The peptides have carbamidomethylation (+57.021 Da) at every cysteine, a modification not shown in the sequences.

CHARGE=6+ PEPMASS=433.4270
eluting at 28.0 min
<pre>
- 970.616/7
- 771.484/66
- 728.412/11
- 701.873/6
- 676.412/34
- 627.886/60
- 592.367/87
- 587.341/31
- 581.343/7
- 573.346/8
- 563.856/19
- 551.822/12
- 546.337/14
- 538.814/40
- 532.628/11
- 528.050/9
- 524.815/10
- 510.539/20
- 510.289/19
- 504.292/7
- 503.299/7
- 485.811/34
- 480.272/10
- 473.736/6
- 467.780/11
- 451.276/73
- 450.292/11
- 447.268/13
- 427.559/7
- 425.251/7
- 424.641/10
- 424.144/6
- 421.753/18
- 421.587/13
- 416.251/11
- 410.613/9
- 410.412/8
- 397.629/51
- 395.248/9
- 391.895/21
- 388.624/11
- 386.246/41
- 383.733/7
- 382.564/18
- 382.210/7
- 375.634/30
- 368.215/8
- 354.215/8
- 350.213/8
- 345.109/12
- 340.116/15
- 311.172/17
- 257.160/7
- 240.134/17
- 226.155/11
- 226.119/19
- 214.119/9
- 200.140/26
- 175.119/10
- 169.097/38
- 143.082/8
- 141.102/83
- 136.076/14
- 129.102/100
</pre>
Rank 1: APPQAKAAAKPAAAPAGGVAKPKVGKSR
Assignment confidence: very high, 99%
Mods: none | Elemental formula: C115H199N37O31 | Precursor mass error: +1.9 ppm | Matched intensity: 62% | From protein: Large ribosomal subunit protein eL6 (LOC113503104, A0A7E5WJ27) | Residues whose order the peaks leave open: P3-A8, A9-K10, P11-A12, G18-V19, P22-K23, G25-S27
Fragment ions:
mz,ion
175.119,y(1)
447.268,y(4)
546.337,y(5)
771.484,y(7)
386.246,y(7)^2
450.292,y(8)^2
970.616,y(9)
485.811,y(9)^2
563.856,y(11)^2
592.367,y(12)^2
395.248,y(12)^3
627.886,y(13)^2
676.412,y(14)^2
451.276,y(14)^3
421.587,y(27)^6
169.097,b(2)
368.215,b(8)^2
467.780,b(10)^2
551.822,b(12)^2
587.341,b(13)^2
391.895,b(13)^3
141.102,a(2)
143.082,int AA
200.140,int AK
214.119,int AAA
226.119,int PQ
226.155,int KP
240.134,int PAA
311.172,int PAAA
382.210,int PAGGV
425.251,int PQAK
421.753,y(27)^6 iso1

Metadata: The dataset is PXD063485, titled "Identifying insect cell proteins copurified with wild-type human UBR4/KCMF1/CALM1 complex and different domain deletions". Sample organism: Trichoplusia ni. Recorded for this sample: strain: High Five cells; material: purified recombinant human UBR4/KCMF1/CALM1 complex with copurified insect proteins; extract: HisTrap affinity and size-exclusion purification. The proteins underwent Asp-N digestion. The instrument was Orbitrap Exploris 480, and the fragmentation method was HCD.